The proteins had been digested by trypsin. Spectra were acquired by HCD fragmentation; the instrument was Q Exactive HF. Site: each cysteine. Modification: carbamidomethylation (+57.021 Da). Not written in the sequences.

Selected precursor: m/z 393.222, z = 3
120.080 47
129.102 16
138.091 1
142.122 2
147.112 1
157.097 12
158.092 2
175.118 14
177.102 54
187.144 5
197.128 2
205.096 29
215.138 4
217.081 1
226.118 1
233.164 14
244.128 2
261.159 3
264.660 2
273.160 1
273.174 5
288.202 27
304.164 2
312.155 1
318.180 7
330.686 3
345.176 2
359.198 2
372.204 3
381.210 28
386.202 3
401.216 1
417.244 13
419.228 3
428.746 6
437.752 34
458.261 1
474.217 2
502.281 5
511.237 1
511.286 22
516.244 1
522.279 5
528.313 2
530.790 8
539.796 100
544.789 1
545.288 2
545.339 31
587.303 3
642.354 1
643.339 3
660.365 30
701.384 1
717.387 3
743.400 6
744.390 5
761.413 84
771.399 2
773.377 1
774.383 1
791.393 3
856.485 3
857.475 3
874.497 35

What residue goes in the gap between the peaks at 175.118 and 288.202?
The step is 113.084; leucine or isoleucine (L/I) has residue mass 113.084 and matches it.

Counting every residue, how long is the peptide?
10 residues in total.

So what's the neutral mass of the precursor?
The calculation (m/z − 1.00728) × 3 returns 1176.644 Da.

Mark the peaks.
m/z 175.118: y1 +R
m/z 288.202: y2 +L
m/z 545.339: y4 +KE
m/z 273.174: y4^2+
m/z 660.365: y5 +D
m/z 330.686: y5^2+
m/z 874.497: y7 +LT
m/z 437.752: y7^2+
m/z 511.286: y8^2+ +F
m/z 539.796: y9^2+ +G
m/z 157.097: b2 +VG
m/z 304.164: b3 +F
m/z 417.244: b4 +L
m/z 761.413: b7 +TDK
m/z 381.210: b7^2+
m/z 158.092: y1-17
m/z 528.313: y4-17
m/z 264.660: y4-17^2+
m/z 642.354: y5-18
m/z 643.339: y5-17
m/z 856.485: y7-18
m/z 857.475: y7-17
m/z 428.746: y7-18^2+
m/z 530.790: y9-18^2+
m/z 743.400: b7-18
m/z 744.390: b7-17
m/z 372.204: b7-18^2+
m/z 129.102: a2
m/z 177.102: GF-28 internal
m/z 187.144: LT-28 internal
m/z 197.128: LT-18 internal
m/z 205.096: GF internal
m/z 215.138: LT internal
m/z 217.081: TD internal
m/z 233.164: FL-28 internal
m/z 244.128: DK internal
m/z 261.159: FL internal
m/z 318.180: GFL internal
m/z 345.176: TDK internal
m/z 419.228: GFLT internal
m/z 458.261: LTDK internal
m/z 474.217: TDKE internal
m/z 120.080: Imm-F

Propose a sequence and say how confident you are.
VGFLTDKELR (very strong)

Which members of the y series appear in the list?
y1, y2, y4, y5, y7, y8 and y9.

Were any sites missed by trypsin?
1 skipped, after K7.